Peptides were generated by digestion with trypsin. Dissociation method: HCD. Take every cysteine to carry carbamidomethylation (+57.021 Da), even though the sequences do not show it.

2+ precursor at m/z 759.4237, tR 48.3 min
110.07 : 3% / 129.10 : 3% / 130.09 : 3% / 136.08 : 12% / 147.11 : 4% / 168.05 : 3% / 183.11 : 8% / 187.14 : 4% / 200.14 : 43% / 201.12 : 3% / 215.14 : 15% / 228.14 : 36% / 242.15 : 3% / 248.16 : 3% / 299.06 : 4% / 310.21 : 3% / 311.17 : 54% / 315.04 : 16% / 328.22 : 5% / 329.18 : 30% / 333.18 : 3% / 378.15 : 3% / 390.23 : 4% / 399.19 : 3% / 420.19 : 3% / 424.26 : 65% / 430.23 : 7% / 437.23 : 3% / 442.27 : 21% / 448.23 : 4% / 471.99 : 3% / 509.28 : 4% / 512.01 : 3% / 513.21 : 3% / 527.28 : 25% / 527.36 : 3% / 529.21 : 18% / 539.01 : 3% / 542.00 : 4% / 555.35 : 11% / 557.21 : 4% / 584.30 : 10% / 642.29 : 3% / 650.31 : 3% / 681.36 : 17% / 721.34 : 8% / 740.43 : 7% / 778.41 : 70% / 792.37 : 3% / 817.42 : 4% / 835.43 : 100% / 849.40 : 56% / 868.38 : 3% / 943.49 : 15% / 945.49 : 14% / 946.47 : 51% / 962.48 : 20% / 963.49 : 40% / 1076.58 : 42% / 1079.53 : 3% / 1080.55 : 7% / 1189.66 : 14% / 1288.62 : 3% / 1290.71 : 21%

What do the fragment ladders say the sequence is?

Neutral mass 1516.833 Da (precursor m/z 759.4237, 2+).

Reading from the C-terminal end, the y series starts at water plus a proton (19.018):
y1 147.11: +128.09 = K
y? 333.18: +186.07 = a gap (could be W, or A + D, or E + G, in either order)
y? 430.23: +97.05 = P
y? 527.28: +97.05 = P
y? 584.30: +57.02 = G
y? 681.36: +97.06 = P
y? 778.41: +97.05 = P
y? 835.43: +57.02 = G
y? 963.49: +128.06 = Q
y? 1076.58: +113.09 = L/I
y? 1189.66: +113.08 = L/I
y? 1290.71: +101.05 = T
Last y ion to MH+: 227.13 = a gap (could be A + R, or L/I + N, or Q + V, in either order)

Here is the b series, read from the N-terminus and starting from a proton (1.007):
b2 228.14: +227.13 = a gap (could be A + R, or L/I + N, or Q + V, in either order)
b3 329.18: +101.04 = T
b4 442.27: +113.09 = L/I
b5 555.35: +113.08 = L/I
b7 740.43: +185.08 = a gap (could be A + N, or G + Q, in either order)

Together the steps give [227.13 Da]TLLQGPPGPP[186.07 Da]K, with each open stretch written as its mass. Each L may be isoleucine.

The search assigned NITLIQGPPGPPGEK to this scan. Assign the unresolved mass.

- NI: calculated 227.127, observed 227.13
- GE: calculated 186.064, observed 186.07
The whole peptide comes to 1516.825 Da, against 1516.833 measured.

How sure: 99%
Ions assigned:
- y1-H2O, 129.10
- y1-NH3, 130.09
- y1, 147.11
- int. IT-CO, 187.14
- a2, 200.14
- int. IT, 215.14
- b2, 228.14
- int. IQ, 242.15
- int. ITL-H2O, 310.21
- b3-H2O, 311.17
- int. ITL, 328.22
- b3, 329.18
- y3, 333.18
- b4-H2O, 424.26
- y4, 430.23
- b4, 442.27
- y5-H2O, 509.28
- y5, 527.28
- a5, 527.36
- b5, 555.35
- y6, 584.30
- y7, 681.36
- b7, 740.43
- y8, 778.41
- y9-H2O, 817.42
- y9, 835.43
- y10-H2O, 945.49
- y10-NH3, 946.47
- y10, 963.49
- y11, 1076.58
- y12, 1189.66
- y13, 1290.71